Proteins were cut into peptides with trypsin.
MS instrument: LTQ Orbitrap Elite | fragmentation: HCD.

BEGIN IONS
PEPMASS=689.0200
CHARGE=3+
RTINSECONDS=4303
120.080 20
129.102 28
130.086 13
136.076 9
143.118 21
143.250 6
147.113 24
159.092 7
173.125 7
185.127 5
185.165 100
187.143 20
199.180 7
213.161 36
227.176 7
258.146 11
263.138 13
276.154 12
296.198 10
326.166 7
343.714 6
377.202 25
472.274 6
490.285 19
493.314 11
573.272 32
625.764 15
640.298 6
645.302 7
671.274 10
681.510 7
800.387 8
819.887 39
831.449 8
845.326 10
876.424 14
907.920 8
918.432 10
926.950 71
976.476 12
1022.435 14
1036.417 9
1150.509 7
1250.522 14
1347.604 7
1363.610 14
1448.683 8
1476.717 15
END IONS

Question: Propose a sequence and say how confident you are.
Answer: LVTLYERDEDNNLLTEK 0.99

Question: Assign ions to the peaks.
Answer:
129.102	y1-H2O
130.086	y1-NH3
136.076	Imm-Y
147.113	y1
185.165	a2
199.180	LL-CO internal
213.161	b2
227.176	LL internal
258.146	y2-H2O
276.154	y2
296.198	b3-H2O
377.202	y3
472.274	y4-H2O
490.285	y4
819.887	y13++
831.449	y7
876.424	y14++
918.432	y15-NH3++
926.950	y15++
976.476	y16++

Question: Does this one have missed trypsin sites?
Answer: After R7; 1 in total.

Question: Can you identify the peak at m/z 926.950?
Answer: The signal at m/z 926.950 corresponds to y15++, namely the last 15 residues (TLYERDEDNNLLTEK), charge 2+.

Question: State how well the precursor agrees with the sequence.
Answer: The expected m/z is 689.0198, making the error +0.3 ppm.

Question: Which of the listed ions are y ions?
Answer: y1, y2, y3, y4, y7, y13, y14, y15 and y16.